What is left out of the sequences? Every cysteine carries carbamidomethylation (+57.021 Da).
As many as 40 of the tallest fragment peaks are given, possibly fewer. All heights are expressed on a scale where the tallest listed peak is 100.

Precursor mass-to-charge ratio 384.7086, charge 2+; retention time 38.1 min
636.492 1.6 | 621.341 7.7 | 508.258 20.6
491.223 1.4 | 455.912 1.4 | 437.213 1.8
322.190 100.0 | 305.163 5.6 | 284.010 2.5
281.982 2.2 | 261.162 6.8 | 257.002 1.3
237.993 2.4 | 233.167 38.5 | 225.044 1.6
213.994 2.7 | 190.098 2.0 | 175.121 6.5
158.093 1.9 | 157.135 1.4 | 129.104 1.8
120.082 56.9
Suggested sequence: FLADFR [high]
Chemical formula: C37H53N9O9 | Theoretical neutral mass: 767.3966 Da | Precursor error: +7.8 ppm | Bonds covered: 5 of 5 | Source protein: Spectrin alpha chain, non-erythrocytic 1 (SPTAN1, Q13813) | Protein's organism: Homo sapiens | Order taken from the database: none
Peak identities: 120.082 is imm. F, 158.093 is y1-NH3, 175.121 is y1, 233.167 is a2, 261.162 is b2, 305.163 is y2-NH3, 322.190 is y2, 437.213 is y3, 491.223 is y4-NH3, 508.258 is y4, 621.341 is y5

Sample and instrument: In terms of species, the sample is from Homo sapiens. Cleavage enzyme: trypsin. MS2 fragmentation method: HCD.